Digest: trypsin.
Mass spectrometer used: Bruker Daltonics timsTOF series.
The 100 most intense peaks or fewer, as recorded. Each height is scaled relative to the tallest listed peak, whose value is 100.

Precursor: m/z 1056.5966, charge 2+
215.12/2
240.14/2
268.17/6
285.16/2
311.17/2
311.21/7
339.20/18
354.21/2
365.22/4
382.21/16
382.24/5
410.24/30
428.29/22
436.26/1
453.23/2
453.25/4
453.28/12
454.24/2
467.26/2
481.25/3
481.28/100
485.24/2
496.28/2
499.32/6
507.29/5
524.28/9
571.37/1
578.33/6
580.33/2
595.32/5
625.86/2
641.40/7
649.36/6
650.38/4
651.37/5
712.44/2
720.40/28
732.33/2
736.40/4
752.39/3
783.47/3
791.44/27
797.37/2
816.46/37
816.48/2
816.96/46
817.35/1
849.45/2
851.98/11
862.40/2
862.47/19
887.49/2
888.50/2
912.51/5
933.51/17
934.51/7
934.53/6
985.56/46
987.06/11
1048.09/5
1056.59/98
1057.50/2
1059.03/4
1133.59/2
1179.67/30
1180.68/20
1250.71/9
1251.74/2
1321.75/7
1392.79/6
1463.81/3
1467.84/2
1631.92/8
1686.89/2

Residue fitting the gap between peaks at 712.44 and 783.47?
Gap: 71.03 | Match: alanine (A) | Residue mass: 71.04

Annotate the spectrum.
428.29 (y4), 499.32 (y5), 641.40 (y7), 712.44 (y8), 783.47 (y9), 912.51 (y10), 1179.67 (y13), 1250.71 (y14), 625.86 (y14^2+), 1321.75 (y15), 1392.79 (y16), 1463.81 (y17), 985.56 (y23^2+), 240.14 (b3), 311.17 (b4), 382.21 (b5), 453.25 (b6), 649.36 (b8), 720.40 (b9), 791.44 (b10), 862.47 (b11), 933.51 (b12), 354.21 (a5), 1048.09 (p-NH3^2+), 1056.59 (p^2+), 268.17 (internal-APV), 339.20 (internal-AAPV), 410.24 (internal-PVAAA), 481.28 (internal-PVAAAA), 507.29 (internal-PAAAPV), 934.51 (b12 iso1), 1180.68 (y13 iso1)

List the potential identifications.
AAPAAAPVAAAAPVAEAAAAAPALK
Probability correct: 99%

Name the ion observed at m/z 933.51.
m/z 933.51 is due to b12, that is, the first 12 residues (AAPAAAPVAAAA), charge 1+.

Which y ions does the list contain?
y4, y5, y7, y8, y9, y10, y13, y14, y15, y16, y17 and y23.